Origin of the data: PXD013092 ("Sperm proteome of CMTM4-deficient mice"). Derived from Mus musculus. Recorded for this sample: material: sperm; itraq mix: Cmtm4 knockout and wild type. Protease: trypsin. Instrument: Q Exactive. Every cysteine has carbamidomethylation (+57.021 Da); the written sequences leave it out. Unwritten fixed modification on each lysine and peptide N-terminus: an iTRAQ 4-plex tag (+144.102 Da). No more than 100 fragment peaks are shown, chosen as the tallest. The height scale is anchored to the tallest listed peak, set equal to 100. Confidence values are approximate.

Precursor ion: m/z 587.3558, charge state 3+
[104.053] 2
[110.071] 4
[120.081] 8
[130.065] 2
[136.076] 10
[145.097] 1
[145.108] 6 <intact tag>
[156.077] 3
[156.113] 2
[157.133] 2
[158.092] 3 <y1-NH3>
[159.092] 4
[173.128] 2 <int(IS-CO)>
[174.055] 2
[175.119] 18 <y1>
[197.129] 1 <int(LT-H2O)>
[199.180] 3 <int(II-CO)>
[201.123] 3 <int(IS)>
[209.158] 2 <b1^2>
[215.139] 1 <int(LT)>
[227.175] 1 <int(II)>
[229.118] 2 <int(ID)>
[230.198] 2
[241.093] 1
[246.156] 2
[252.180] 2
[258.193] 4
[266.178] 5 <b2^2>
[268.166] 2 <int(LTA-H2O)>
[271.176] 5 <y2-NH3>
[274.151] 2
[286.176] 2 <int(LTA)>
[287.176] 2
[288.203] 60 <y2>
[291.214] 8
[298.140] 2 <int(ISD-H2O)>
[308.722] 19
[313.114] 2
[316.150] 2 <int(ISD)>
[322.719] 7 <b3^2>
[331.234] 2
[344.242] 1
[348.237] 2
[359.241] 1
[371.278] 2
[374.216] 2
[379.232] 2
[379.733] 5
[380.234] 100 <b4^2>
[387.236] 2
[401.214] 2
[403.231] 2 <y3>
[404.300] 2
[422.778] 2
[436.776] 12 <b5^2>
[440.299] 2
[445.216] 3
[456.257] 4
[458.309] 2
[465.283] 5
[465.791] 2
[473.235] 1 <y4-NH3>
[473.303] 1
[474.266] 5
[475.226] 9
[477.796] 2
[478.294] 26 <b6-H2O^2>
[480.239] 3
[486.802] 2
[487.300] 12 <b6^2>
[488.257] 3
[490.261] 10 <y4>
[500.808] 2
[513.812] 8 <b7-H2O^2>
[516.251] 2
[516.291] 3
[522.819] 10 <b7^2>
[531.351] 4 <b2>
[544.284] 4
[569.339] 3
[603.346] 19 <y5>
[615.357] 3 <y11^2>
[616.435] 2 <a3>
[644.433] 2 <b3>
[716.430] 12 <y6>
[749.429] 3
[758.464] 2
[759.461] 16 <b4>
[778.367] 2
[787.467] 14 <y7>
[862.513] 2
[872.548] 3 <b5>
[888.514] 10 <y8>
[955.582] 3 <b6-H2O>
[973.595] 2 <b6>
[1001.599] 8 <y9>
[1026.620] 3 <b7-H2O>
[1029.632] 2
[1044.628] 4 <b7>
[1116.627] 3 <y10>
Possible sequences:
- KNIDLTAIISDLR, probability 99%
Modified residues: only the fixed ones
Formula: C72[13C]6H138N20[15N]2O23
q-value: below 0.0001
From protein: Outer dense fiber protein 2 (Odf2, A3KGV1)